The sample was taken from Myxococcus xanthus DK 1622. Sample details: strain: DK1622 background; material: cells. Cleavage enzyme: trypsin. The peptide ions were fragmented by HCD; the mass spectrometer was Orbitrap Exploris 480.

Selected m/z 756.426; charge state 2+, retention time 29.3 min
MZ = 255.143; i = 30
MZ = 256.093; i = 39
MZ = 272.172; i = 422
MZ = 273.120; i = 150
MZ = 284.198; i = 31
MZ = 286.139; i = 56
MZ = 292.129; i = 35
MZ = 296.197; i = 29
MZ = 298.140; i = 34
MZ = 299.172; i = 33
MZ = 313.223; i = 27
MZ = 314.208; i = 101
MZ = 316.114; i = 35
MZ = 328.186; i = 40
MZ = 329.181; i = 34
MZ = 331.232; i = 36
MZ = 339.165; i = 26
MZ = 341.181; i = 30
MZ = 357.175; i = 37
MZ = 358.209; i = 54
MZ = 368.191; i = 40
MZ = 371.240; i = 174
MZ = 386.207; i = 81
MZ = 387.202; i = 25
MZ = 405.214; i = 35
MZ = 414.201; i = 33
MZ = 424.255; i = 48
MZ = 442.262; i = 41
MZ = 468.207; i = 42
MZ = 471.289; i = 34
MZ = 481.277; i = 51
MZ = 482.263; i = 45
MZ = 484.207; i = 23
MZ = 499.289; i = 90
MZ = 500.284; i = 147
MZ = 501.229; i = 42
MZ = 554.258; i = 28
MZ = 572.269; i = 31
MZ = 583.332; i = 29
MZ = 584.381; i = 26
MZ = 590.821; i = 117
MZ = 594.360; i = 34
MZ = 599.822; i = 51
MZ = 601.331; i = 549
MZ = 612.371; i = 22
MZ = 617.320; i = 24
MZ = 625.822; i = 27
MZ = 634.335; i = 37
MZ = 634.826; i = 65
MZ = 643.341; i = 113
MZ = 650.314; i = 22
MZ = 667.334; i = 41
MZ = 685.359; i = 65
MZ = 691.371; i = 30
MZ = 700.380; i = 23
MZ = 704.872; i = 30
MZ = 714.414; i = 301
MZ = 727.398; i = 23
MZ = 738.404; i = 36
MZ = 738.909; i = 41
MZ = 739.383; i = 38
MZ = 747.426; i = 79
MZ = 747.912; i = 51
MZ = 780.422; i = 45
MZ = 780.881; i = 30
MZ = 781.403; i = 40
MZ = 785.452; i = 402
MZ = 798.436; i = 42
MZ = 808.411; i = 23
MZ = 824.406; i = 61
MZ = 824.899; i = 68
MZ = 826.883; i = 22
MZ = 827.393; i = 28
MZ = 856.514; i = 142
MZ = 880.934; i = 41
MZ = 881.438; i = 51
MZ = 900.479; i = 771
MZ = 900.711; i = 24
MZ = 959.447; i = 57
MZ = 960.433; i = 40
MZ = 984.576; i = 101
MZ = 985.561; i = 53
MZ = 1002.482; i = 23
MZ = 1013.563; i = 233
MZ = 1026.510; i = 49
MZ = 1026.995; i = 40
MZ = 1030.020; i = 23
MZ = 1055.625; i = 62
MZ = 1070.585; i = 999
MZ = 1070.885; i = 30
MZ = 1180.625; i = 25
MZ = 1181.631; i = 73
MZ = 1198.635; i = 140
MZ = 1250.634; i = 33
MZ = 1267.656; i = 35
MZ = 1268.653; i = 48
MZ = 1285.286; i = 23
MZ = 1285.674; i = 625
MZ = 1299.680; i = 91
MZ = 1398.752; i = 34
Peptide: LLSQGLDAITEVPR - high
Mods: none | Calculated mass: 1510.8355 Da | Cleavages seen: 12 of 13 | Protein match: Polyketide synthase (MXAN_4528, Q1D3S7) | Position in protein: 61-74 | Observed mass: 1510.837 Da
Ions assigned:
272.172: y2
371.240: y3
500.284: y4
601.331: y5
714.414: y6
785.452: y7
900.479: y8
1013.563: y9
1070.585: y10
1198.635: y11
599.822: y11++
1285.674: y12
643.341: y12++
1398.752: y13
314.208: b3
442.262: b4
499.289: b5
612.371: b6
727.398: b7
798.436: b8
255.143: y2-NH3
1180.625: y11-H2O
590.821: y11-H2O++
1267.656: y12-H2O
1268.653: y12-NH3
634.335: y12-H2O++
634.826: y12-NH3++
691.371: y13-NH3++
296.197: b3-H2O
424.255: b4-H2O
481.277: b5-H2O
482.263: b5-NH3
594.360: b6-H2O
780.422: b8-H2O
781.403: b8-NH3
471.289: a5
747.426: prec-H2O++
747.912: prec-NH3++
273.120: SQG internal
286.139: GLD internal
299.172: QGL internal
329.181: LSQ internal
357.175: GLDA internal
386.207: LSQG internal
414.201: QGLD internal